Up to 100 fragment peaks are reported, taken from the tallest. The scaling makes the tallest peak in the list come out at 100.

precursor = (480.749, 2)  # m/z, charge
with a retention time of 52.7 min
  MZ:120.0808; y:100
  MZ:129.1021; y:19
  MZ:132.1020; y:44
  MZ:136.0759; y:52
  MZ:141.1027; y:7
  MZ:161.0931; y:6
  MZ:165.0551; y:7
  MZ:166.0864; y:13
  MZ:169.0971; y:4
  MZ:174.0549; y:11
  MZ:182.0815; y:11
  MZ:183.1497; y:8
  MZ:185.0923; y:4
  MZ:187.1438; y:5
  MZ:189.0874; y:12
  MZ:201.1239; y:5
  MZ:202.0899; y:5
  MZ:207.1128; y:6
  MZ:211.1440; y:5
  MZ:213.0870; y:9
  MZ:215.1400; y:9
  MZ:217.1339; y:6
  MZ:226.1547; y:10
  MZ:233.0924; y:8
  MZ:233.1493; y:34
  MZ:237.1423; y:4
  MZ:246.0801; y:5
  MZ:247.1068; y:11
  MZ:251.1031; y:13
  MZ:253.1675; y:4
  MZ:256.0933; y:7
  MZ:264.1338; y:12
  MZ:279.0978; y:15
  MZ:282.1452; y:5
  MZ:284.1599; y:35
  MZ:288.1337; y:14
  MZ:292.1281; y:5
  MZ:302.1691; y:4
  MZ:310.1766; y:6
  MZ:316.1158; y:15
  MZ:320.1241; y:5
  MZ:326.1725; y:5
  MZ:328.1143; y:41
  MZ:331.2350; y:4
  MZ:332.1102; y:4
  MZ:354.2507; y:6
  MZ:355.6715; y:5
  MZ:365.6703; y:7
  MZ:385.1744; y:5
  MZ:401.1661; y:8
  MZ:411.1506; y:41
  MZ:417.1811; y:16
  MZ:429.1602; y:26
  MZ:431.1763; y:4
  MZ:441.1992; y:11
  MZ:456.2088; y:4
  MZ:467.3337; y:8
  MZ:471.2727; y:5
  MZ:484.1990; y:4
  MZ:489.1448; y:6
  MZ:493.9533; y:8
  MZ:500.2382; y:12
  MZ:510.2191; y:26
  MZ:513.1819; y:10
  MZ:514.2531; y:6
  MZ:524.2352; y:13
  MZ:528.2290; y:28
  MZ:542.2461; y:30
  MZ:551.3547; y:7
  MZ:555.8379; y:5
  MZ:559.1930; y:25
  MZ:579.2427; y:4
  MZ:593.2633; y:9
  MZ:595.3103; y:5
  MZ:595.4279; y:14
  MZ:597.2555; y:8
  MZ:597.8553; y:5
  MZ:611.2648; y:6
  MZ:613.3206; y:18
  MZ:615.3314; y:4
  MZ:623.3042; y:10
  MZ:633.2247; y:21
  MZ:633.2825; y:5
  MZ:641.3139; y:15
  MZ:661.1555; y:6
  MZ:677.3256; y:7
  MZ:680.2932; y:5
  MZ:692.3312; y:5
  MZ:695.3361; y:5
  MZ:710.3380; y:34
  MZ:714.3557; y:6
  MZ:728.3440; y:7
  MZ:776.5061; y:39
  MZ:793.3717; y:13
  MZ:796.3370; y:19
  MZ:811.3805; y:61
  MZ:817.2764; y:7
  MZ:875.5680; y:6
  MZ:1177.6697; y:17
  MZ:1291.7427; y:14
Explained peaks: [(132.1020, "y1 +L"), (233.1493, "y2 +T"), (211.1440, "b2 +LP"), (326.1725, "b3 +D"), (441.1992, "b4 +D"), (542.2461, "b5 +T"), (641.3139, "b6 +V"), (728.3440, "b7 +S"), (215.1400, "y2-H2O"), (302.1691, "y3-H2O"), (524.2352, "b5-H2O"), (623.3042, "b6-H2O"), (710.3380, "b7-H2O"), (811.3805, "b8-H2O"), (183.1497, "a2"), (514.2531, "a5"), (613.3206, "a6"), (328.1143, "int(PDD)"), (332.1102, "int(DDT)"), (429.1602, "int(PDDT)"), (431.1763, "int(DDTV)"), (528.2290, "int(PDDTV)")]
Possible sequences:
1. LPDDTVSTL (99%)
Molecular formula: C41H69N9O17; Theoretical neutral mass: 959.4811 Da; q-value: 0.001; From protein: Cytosolic 10-formyltetrahydrofolate dehydrogenase (ALDH1L1, O75891); Location: 155-163; Species: Homo sapiens; Precursor neutral mass: 959.483 Da

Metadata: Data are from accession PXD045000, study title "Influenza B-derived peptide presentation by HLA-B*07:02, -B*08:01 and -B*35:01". The specimen is from Homo sapiens. Sample conditions: strain: C1R.B*35:01; material: B-lymphoblastoid cells; genotype: transfected with HLA-B*35:01; treatment: uninfected; extract: HLA class I peptides immunopurified with W6/32 antibody; fraction: pool 6. The peptides under study were measured in the absence of a protease digestion step. Acquired on Q Exactive.